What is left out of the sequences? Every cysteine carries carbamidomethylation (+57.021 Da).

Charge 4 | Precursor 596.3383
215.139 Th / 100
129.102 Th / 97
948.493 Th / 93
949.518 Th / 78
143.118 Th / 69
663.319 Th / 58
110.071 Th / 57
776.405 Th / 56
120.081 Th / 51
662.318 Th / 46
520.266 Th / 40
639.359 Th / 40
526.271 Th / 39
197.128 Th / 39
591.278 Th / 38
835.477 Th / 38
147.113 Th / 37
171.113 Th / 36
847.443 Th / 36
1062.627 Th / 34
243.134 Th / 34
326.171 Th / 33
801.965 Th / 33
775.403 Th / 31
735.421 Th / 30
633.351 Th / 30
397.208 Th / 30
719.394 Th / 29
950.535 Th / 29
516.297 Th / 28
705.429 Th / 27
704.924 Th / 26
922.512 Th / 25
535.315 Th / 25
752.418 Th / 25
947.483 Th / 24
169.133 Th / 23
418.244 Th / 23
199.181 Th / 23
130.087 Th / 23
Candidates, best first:
1. LINRPIIVFRGEHGFIGCRK, probability 90%
Mods: only the fixed ones
Chemical formula: C108H176N34O25S
Calculated monoisotopic mass: 2381.3267 Da
Precursor error: -1.1 ppm
Share of listed intensity explained: 29%
Bonds covered: 6 of 19
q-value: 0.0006
Order taken from the database: N3-E12, H13-G14, G17-R19
Peak assignments: 110.071 (Imm-H), 120.081 (Imm-F), 129.102 (y1-H2O), 130.087 (y1-NH3), 147.113 (y1), 199.181 (a2), 520.266 (y4), 633.351 (y5), 704.924 (b12++), 705.429 (b12++ M+1), 719.394 (y18+++), 801.965 (b14++)

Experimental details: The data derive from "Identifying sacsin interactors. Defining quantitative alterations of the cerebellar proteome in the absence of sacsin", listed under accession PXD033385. Species listed for the study: Homo sapiens and Mus musculus. Sample conditions: strain: C57BL/6; material: cerebellum; genotype: wild type; extract: whole tissue lysate (8 M urea); method: Orbitrap Exploris 480. The proteins had been digested by trypsin. The fragments were produced by HCD.